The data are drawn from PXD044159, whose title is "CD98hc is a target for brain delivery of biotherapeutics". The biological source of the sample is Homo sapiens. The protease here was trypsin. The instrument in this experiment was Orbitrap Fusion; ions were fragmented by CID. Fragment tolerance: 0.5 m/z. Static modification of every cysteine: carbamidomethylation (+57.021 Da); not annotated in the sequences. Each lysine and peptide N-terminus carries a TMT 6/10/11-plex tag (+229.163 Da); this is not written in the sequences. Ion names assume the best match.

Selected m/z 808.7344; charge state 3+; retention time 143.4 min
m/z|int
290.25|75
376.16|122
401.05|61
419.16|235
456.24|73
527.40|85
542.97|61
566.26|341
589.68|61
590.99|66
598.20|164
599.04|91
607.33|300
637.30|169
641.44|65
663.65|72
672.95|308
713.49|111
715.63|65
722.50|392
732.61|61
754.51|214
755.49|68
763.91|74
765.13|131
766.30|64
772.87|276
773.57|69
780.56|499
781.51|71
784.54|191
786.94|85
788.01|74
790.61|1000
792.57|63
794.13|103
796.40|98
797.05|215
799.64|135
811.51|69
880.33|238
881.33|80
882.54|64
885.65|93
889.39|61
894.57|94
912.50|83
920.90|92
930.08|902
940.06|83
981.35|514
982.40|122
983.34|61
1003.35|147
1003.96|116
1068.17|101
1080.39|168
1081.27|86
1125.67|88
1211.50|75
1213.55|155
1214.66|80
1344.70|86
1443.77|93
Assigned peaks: 290.25 = y2; 419.16 = y3; 566.26 = y4; 637.30 = y5; 880.33 = y7; 981.35 = y8; 1080.39 = y9; 1211.50 = y10; 456.24 = b2; 527.40 = b3; 641.44 = b4; 754.51 = b5; 811.51 = b6; 912.50 = b7; 1213.55 = b10; 607.33 = b10++; 1344.70 = b11; 672.95 = b11++; 1443.77 = b12; 722.50 = b12++; 772.87 = b13++; 930.08 = b16++; 1003.35 = b17++; 1068.17 = b18++; 1125.67 = b19++; 401.05 = y3-H2O; 713.49 = b12-H2O++; 763.91 = b13-H2O++; 885.65 = b15-H2O++; 920.90 = b16-H2O++; 598.20 = b10-H2O++ or y10-NH3++; 894.57 = b15++ or b7-H2O; 755.49 = b5 M+1; 881.33 = y7 M+1; 982.40 = y8 M+1; 1081.27 = y9 M+1; 1214.66 = b10 M+1
ID: LIANLGTGDEMVTDQAFEDR, 99%
Modified residues: only the fixed ones
Precursor error: -1.1 ppm
Bonds covered: 15 of 19
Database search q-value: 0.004
From protein: Laminin subunit gamma-1 (LAMC1, P11047)
Location: 1055-1074
Protein's organism: Homo sapiens
Measured neutral mass: 2423.181 Da
Termini: one end was not made by the enzyme